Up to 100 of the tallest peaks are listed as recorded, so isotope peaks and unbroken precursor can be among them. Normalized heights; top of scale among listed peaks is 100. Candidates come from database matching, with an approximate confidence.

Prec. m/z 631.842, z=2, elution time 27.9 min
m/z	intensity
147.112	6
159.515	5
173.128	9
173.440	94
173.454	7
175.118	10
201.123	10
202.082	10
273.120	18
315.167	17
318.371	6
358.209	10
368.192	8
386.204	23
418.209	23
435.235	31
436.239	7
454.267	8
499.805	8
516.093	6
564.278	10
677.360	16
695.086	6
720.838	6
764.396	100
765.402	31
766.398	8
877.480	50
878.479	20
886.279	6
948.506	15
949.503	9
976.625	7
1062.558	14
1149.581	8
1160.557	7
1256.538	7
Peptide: LSNAISLEPYR [99%]
Mods: none | Intensity explained: 71% | Cleavages seen: 9 of 10 | Source protein: CRISPR-associated autoregulator DevR family protein protein (CD630_29800, Q184H1) | Protein's organism: Clostridioides difficile | Neutral mass: 1261.669 Da | Order not shown by the fragments: P9-Y10
Ion assignments: 173.13 a(2), 175.12 y(1), 201.12 b(2), 202.08 int SN, 273.12 int SNA, 315.17 b(3), 358.21 a(4), 368.19 b(4)-H2O, 386.20 b(4), 418.21 y(3)-NH3, 435.24 y(3), 436.24 y(3) isotope, 564.28 y(4), 677.36 y(5), 764.40 y(6), 765.40 y(6) isotope, 877.48 y(7), 878.48 y(7) isotope, 948.51 y(8), 949.50 y(8) isotope, 1062.56 y(9), 1149.58 y(10)

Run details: Taxon: Clostridioides difficile 630. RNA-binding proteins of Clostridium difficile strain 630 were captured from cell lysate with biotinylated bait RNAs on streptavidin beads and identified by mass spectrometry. Experimental condition: strain: 630; material: cell lysate; extract: RNA-bait pull-down eluate (streptavidin beads). Protease used: trypsin. Measured on Orbitrap Fusion (HCD).